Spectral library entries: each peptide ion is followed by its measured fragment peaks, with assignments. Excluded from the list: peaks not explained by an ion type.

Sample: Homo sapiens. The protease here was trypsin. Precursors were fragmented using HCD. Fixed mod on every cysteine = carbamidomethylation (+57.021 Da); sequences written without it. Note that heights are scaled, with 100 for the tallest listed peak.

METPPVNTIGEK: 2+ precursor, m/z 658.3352
129.10 8 <y1-18>, 130.09 3 <y1-17>, 147.11 8 <y1>, 171.11 16 <internal IG>, 181.10 15 <internal TP-18>, 197.13 2 <internal PV>, 199.11 14 <internal TP>, 213.09 9 <internal ET-18>
231.10 3 <internal ET>, 233.10 40 <a2>, 243.08 3 <b2-18>, 261.09 81 <b2>, 294.18 1 <internal PPV>, 311.17 1 <internal PVN>, 333.18 10 <y3>, 344.13 6 <b3-18>
362.14 55 <b3>, 429.24 3 <y8(2+)>, 446.26 2 <y4>, 477.77 12 <y9(2+)>, 509.27 2 <internal PPVNT>, 519.28 3 <y10-18(2+)>, 547.31 3 <y5>, 661.36 15 <y6>
760.42 11 <y7>, 857.48 82 <y8>, 954.53 100 <y9>, 1055.58 39 <y10>
Estimated confidence: confident, 99%

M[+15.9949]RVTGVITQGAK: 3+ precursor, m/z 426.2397
129.10 19 <y1-18>, 130.09 7 <y1-17>, 147.11 13 <y1>, 218.15 4 <y2>, 252.64 3 <y5(2+)>, 257.12 2 <internal QGA>, 258.14 2 <y3-17>, 275.17 28 <y3>
281.15 2 <b5(2+)>, 309.18 5 <y6(2+)>, 358.17 6 <internal TQGA>, 375.22 2 <a3>, 386.20 14 <y4-17>, 403.23 16 <y4>, 486.26 4 <y5-18>, 487.25 2 <y5-17>
497.28 15 <b5-64>, 504.28 100 <y5>, 533.29 5 <a5>, 561.28 74 <b5>, 596.35 18 <b6-64>, 599.35 6 <y6-18>, 617.36 65 <y6>, 632.35 24 <a6>
660.35 76 <b6>, 773.44 9 <b7>
Estimated confidence: confident, 99%